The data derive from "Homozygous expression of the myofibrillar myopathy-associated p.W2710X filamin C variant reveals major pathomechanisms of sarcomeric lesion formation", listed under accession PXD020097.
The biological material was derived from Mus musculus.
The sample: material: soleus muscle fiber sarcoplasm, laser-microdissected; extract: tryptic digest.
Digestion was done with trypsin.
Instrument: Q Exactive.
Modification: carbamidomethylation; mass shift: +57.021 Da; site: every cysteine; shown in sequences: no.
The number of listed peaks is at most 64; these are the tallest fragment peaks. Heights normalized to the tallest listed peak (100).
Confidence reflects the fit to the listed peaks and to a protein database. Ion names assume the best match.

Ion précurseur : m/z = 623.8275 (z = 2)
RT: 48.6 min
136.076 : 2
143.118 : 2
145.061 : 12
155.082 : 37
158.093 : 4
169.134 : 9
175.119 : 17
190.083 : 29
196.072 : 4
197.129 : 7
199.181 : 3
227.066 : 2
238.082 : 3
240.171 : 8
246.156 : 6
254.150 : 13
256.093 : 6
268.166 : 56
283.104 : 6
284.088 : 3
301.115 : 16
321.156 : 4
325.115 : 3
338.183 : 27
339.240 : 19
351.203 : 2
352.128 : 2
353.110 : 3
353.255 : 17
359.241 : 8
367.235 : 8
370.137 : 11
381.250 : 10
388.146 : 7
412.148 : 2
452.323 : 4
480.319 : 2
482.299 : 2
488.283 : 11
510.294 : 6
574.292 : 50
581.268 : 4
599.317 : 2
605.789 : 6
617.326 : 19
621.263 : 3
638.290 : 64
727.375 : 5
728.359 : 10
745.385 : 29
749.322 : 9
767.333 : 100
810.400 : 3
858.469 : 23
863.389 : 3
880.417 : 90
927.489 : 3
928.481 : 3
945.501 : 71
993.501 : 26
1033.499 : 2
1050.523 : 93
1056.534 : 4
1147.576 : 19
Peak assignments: 175.12 y1; 338.18 y2; 581.27 y4; 638.29 y5; 767.33 y6; 880.42 y7; 993.50 y8; 1050.52 y9; 1147.58 y10; 574.29 y10 2+; 197.13 b2; 254.15 b3; 367.24 b4; 480.32 b5; 158.09 y1-NH3; 321.16 y2-NH3; 621.26 y5-NH3; 749.32 y6-H2O; 863.39 y7-NH3; 1033.50 y9-NH3; 169.13 a2; 339.24 a4; 452.32 a5; 155.08 int. PG; 268.17 int. PGL; 283.10 int. EGN-H2O; 301.12 int. EGN; 381.25 int. PGLI; 510.29 int. PGLIE; 136.08 imm Y
Best hit: VPGLIEGNEYR (secure, 99%)
Modifications: none | Chemical formula: C55H87N15O18 | Mass error: +4.1 ppm | Explained intensity: 68% | Cleavages seen: 9 of 10 | Protein match: Titin (Ttn, A2ASS6) | Protein positions: 19655-19665 | Taxon: Mus musculus | Precursor neutral mass: 1245.640 Da | Residues the ladder does not order: N8-E9